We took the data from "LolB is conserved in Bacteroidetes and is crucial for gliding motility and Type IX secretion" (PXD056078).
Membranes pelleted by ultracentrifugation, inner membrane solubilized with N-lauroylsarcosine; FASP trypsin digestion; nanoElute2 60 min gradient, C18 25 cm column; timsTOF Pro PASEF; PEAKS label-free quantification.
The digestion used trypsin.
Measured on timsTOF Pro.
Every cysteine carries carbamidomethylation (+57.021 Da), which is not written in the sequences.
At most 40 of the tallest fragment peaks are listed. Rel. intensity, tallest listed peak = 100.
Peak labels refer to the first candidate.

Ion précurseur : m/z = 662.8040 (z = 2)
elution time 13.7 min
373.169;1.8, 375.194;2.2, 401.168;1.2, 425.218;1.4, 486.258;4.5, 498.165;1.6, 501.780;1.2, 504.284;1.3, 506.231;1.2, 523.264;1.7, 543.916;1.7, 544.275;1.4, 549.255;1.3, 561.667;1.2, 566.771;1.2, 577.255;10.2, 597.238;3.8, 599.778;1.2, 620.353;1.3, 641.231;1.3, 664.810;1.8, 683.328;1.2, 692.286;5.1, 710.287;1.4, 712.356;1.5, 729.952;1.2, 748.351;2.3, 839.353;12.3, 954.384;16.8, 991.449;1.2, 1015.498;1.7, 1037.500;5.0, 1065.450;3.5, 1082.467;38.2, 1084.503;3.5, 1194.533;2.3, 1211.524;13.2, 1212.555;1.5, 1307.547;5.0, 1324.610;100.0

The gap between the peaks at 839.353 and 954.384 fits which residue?
The separation is 115.031, consistent with aspartate (D) at residue mass 115.027.

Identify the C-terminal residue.
Arginine (R)

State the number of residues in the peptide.
The peptide is 11 residues long.

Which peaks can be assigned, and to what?
y(3) = 375.194; y(5) = 577.255; y(6) = 692.286; y(7) = 839.353; y(8) = 954.384; y(9) = 1082.467; y(10) = 1211.524; b(4) = 486.258; b(6) = 748.351; y(9)-NH3 = 1065.450; p = 1324.610; EKD internal = 373.169

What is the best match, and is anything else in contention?
IEKDFDSDAER [secure, 99%]